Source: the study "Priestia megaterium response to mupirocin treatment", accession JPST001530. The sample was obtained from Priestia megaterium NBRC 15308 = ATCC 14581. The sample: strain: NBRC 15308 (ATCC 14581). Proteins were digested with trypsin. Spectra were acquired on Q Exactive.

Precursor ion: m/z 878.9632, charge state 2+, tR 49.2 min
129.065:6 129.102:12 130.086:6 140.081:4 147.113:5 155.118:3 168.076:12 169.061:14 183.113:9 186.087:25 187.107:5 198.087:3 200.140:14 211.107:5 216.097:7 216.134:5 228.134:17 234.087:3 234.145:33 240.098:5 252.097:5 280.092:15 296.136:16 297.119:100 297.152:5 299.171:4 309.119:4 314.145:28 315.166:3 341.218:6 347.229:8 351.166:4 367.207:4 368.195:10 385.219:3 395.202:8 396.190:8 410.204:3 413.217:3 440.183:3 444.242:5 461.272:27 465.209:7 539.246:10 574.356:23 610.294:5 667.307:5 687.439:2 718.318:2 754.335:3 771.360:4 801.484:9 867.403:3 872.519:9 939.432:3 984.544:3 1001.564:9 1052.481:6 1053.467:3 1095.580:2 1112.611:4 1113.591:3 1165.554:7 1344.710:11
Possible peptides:
* QGQVSQQEANIINISK, firm, 99%
Molecular formula: C73H125N23O27
Precursor error: +0.2 ppm
Matched intensity: 78%
Cleavages seen: 12 of 15
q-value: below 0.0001
Organism: Priestia megaterium
Observed mass: 1755.912 Da
Annotated peaks:
b3-NH3+ 297.12
y2+ 234.15
b3+ 314.15
y4+ 461.27
b2+ 186.09
y5+ 574.36
int(QV) 228.13
b3-H2O+ 296.14
int(QV-CO) 200.14
b2-NH3+ 169.06
b2-H2O+ 168.08
y1-H2O+ 129.10
y12+ 1344.71
y7+ 801.48
y8+ 872.52
y9+ 1001.56
b4-H2O+ 395.20
y3+ 347.23
b4-NH3+ 396.19
b11-H2O+ 1165.55
int(SQ) 216.10
int(NII) 341.22
b10-H2O+ 1052.48
y1-NH3+ 130.09
int(VS) 187.11
y2-H2O+ 216.13
y4-NH3+ 444.24
y1+ 147.11
b6-H2O+ 610.29
int(ANI) 299.17
int(QVS) 315.17
a4+ 385.22
b10-NH3+ 1053.47
b4+ 413.22
y9-NH3+ 984.54
b8-H2O+ 867.40
int(SQ-H2O) 198.09
y6+ 687.44